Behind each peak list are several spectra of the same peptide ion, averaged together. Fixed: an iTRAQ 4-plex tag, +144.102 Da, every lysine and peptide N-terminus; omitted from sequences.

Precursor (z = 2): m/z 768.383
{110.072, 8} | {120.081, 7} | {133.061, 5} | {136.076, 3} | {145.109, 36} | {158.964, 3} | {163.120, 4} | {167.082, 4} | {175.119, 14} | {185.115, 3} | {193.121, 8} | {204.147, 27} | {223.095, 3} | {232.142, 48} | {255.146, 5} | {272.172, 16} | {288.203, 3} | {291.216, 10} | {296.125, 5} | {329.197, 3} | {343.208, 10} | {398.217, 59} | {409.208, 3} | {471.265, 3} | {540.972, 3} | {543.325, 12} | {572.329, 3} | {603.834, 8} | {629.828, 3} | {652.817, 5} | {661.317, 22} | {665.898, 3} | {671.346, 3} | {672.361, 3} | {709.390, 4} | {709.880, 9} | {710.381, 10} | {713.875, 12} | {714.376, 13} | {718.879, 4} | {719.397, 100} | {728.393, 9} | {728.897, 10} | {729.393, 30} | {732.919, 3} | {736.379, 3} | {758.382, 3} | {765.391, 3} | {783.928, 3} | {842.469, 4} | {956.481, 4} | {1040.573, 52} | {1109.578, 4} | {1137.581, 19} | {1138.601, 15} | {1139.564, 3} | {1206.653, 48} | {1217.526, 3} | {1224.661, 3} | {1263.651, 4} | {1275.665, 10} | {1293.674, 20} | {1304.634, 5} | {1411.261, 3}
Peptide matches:
1) SPS[+79.9663]PTLGESLAPR [very high]
Share of listed intensity explained: 65%; Bonds covered: 10 of 12
Peak identities: whole tag = 145.11, y1 = 175.12, a1 = 204.15, b1 = 232.14, y2-NH3 = 255.15, y2 = 272.17, b2 = 329.20, y3 = 343.21, b3-H3PO4 = 398.22, y5 = 543.33, y12-H3PO4²⁺ = 603.83, y12²⁺ = 652.82, y6 = 672.36, b6-H3PO4 = 709.39, parent-H3PO4²⁺ = 719.40, y7 = 729.39, y8 = 842.47, y10 = 1040.57, y11-H3PO4 = 1109.58, y12-H3PO4 = 1206.65, b12-H3PO4 = 1263.65, y12 = 1304.63

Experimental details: Species: Mus musculus. Fragment ions were generated by HCD.